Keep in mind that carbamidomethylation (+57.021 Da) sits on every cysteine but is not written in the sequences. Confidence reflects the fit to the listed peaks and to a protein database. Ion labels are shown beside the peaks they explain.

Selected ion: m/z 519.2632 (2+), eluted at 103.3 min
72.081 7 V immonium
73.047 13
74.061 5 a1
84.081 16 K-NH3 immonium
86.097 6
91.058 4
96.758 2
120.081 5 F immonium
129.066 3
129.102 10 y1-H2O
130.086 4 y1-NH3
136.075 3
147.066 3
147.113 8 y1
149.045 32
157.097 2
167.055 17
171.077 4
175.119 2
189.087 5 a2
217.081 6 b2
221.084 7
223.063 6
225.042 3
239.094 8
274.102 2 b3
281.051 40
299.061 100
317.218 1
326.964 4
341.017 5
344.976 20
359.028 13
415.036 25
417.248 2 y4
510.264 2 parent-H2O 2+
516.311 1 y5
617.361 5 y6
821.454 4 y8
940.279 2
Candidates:
1. TDGFTVNGVK (prob. 0.90)
Mods: none | Chemical formula: C45H72N12O16 | Monoisotopic mass: 1036.5189 Da | Matched intensity: 20% | Bond coverage: 6 of 9 | Measured neutral mass: 1036.512 Da | Residues whose order the peaks leave open: T1-D2, N7-V9

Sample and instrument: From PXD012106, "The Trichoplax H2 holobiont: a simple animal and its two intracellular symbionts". The sample analysed here came from Trichoplax sp. H2. Sample details: material: whole animals. The digestion used trypsin. Spectra from Q Exactive, fragmentation method HCD.